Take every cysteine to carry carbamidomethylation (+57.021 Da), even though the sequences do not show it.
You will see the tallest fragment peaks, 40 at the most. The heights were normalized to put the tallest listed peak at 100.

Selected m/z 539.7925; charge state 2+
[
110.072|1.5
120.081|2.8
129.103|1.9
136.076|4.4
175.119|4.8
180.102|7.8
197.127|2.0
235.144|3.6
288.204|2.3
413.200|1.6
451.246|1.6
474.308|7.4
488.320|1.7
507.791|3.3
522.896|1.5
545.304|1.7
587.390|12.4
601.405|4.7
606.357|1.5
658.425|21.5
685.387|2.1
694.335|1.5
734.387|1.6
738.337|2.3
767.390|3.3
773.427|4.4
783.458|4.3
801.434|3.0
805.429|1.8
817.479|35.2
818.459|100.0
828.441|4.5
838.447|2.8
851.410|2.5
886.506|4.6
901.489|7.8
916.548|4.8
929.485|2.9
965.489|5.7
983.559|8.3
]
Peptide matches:
  LM(+15.99)CALSVLR	confident
Theoretical neutral mass: 1077.5675 Da; Error: +2.8 ppm; Bonds covered: 7 of 8; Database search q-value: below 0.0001; Protein match: Importin-beta N-terminal domain-containing protein (BN1205_063990, V4ZJA7); Protein positions: 165-173; Neutral mass: 1077.570 Da; Order taken from the database: S6-V7
Fragment matches: 175.119 (y1+), 288.204 (y2+), 474.308 (y4+), 587.390 (y5+), 658.425 (y6+), 818.459 (y7+), 965.489 (y8+), 801.434 (y7-NH3+), 507.791 (p-CH4SO++)

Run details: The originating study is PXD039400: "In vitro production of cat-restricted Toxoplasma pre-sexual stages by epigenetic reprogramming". The study's record names Homo sapiens and Toxoplasma gondii RH. Protein cleavage by trypsin. Analysis was carried out on Q Exactive HF.